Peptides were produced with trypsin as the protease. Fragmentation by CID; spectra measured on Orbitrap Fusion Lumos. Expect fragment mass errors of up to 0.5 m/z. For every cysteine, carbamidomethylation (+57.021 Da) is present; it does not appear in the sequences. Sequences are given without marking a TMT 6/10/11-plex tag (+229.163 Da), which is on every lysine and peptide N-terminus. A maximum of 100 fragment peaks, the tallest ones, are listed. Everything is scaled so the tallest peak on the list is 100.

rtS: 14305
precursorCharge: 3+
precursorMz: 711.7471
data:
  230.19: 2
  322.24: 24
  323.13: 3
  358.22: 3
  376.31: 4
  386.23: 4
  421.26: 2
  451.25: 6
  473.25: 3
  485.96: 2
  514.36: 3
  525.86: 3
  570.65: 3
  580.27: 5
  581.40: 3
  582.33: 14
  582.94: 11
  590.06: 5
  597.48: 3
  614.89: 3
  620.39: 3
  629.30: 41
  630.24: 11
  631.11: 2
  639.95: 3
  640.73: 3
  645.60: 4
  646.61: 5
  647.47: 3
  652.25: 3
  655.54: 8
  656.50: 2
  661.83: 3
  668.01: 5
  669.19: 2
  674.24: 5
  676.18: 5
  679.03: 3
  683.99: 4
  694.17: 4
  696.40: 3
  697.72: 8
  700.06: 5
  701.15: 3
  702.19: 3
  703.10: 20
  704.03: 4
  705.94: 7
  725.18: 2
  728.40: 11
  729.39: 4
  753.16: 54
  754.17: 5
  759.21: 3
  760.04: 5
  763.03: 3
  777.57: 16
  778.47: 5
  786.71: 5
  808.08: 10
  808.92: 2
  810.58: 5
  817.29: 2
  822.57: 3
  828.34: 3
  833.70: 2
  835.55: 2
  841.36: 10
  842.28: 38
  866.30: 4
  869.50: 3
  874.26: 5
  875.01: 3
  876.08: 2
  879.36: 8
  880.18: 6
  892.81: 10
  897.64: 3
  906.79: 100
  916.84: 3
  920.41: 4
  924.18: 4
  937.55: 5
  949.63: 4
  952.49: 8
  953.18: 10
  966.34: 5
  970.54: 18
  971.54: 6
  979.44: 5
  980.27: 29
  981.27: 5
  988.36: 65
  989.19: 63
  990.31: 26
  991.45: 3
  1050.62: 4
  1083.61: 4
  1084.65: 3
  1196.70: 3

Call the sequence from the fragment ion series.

A neutral mass of 2132.219 Da follows from the precursor at m/z 711.7471 with charge 3+.

y series from the C-terminal end, starting value H2O + H+ (19.018):
y2 322.24: +303.22 = tentatively F + R, or M(+15.99) + R, order unknown
y3 451.25: +129.01 = E
y4 580.27: +129.02 = E
y5 937.55: +357.28 = K(+229.16)
y6 1050.62: +113.07 = L/I
MH+ exceeds the last y ion by 1082.61, corresponding to an unread stretch

b ions in order from the N-terminus, measured from a proton (1.007):
b ion 386.23: +385.22 = tentatively R, or G + V, after taking off the terminal +229.16, order unknown
b ion 514.36: +128.13 = Q
b ion 629.30: +114.94 = D
b ion 728.40: +99.10 = V
b ion 841.36: +112.96 = L/I
b ion 970.54: +129.18 = E
b ion 1083.61: +113.07 = L/I
b ion 1196.70: +113.09 = L/I

Putting the steps together: <gap 385.22>QDVLELLKEE<gap 303.22>. This is not a full sequence. Mass does not tell L from I, so L stands for either.

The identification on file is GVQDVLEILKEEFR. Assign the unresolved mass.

385.22 = (tmt)-GV (calculated 385.253)
303.22 = FR (calculated 303.170)
Calculated mass 2132.225 Da; observed 2132.219 Da.

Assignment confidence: firm, 99%
Labelled peaks:
m/z 322.24: y(2)
m/z 358.22: a(2)
m/z 386.23: b(2)
m/z 451.25: y(3)
m/z 514.36: b(3)
m/z 580.27: y(4)
m/z 582.33: y(7) 2+
m/z 629.30: b(4)
m/z 630.24: b(4) isotope
m/z 728.40: b(5)
m/z 729.39: b(5) isotope
m/z 753.16: y(10) 2+
m/z 777.57: b(10) 2+
m/z 841.36: b(6)
m/z 842.28: b(11) 2+
m/z 906.79: b(12) 2+
m/z 937.55: y(5)
m/z 970.54: b(7)
m/z 971.54: b(7) isotope
m/z 980.27: b(13) 2+
m/z 1050.62: y(6)
m/z 1083.61: b(8)
m/z 1084.65: b(8) isotope
m/z 1196.70: b(9)